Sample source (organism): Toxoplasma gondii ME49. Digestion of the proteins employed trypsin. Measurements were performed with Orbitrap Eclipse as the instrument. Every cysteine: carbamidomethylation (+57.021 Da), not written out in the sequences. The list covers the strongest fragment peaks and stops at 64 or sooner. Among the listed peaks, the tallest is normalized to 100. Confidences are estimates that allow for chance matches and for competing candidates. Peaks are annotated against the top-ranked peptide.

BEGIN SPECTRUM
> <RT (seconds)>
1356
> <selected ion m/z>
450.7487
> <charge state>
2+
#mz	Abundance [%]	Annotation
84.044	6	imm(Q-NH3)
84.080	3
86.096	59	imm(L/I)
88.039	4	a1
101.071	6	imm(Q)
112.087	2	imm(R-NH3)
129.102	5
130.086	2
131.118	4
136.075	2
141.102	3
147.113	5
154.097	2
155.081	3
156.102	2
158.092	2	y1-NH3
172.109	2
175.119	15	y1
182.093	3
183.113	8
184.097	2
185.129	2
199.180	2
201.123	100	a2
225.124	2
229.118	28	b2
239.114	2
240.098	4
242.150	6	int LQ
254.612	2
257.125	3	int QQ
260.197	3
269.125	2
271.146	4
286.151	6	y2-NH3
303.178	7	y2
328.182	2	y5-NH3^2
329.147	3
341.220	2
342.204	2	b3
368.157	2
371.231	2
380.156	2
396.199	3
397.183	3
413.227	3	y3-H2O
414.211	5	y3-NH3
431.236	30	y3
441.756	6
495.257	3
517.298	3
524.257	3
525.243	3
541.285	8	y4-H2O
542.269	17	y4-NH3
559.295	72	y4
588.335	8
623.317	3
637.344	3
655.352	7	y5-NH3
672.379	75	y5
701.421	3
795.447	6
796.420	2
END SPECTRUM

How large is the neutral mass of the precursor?
899.483 Da, where the mass equals 2 times (m/z − 1.00728).

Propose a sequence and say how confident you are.
1. DLLQQQR (confidence 0.99)

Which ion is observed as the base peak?
The ion at m/z 201.123 is a2, corresponding to the first 2 residues (DL), charge 1+, minus CO.

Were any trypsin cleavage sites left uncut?
Zero.

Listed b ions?
b2 and b3.